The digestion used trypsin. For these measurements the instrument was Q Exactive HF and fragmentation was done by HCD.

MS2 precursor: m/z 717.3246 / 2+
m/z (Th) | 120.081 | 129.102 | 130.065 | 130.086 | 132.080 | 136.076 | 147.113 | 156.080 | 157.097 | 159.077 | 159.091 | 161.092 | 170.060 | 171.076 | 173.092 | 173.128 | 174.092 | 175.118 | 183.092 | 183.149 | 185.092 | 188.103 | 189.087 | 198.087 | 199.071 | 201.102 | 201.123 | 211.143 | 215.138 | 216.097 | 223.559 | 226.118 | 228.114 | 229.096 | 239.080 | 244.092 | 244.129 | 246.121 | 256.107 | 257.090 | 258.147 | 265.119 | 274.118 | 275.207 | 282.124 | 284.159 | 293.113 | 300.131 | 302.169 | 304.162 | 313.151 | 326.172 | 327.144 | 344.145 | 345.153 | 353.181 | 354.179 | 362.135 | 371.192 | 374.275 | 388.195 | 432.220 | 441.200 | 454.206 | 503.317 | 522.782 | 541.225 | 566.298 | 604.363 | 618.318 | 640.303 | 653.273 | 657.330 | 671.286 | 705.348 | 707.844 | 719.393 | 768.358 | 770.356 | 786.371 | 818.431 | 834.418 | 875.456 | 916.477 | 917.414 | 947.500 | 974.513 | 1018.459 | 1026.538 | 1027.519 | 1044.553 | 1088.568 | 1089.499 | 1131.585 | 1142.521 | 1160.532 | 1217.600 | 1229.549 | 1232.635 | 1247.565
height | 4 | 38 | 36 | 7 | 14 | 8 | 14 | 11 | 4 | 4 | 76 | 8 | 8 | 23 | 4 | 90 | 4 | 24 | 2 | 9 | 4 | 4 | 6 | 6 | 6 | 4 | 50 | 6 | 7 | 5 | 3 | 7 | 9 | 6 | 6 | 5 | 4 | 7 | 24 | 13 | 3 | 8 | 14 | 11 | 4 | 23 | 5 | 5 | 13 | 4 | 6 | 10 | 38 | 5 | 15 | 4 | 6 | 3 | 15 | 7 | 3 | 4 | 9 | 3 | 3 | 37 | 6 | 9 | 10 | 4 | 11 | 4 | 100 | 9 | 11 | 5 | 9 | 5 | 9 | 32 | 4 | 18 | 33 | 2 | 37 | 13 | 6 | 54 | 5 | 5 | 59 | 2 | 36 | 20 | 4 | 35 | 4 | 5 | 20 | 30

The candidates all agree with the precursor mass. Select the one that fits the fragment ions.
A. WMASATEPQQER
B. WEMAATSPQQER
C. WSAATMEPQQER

C = WSAATMEPQQER.

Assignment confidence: secure, 99%
Labelled peaks: y1 +R 175.118; y2 +E 304.162; y3 +Q 432.220; y5 +PQ 657.330; y6 +E 786.371; y7 +M 917.414; y8 +T 1018.459; y9 +A 1089.499; y10 +A 1160.532; y11 +S 1247.565; b2 +WS 274.118; b3 +A 345.153; y5-NH3 640.303; y6-H2O 768.358; y10-H2O 1142.521; y11-H2O 1229.549; b2-H2O 256.107; b3-H2O 327.144; a2 246.121; internal AAT-H2O 226.118; internal AAT 244.129; internal PQQ 354.179; internal TME 362.135; imm. W 159.091
Probably co-isolated: SLTSPLDDTEVKK (2+), giving y1 147.113; b2 201.123; y2 275.207; b3 302.169; y3 374.275; y4 503.317; y5 604.363; y6 719.393; y7 834.418; y8 947.500; y9 1044.553; y10 1131.585; y11 1232.635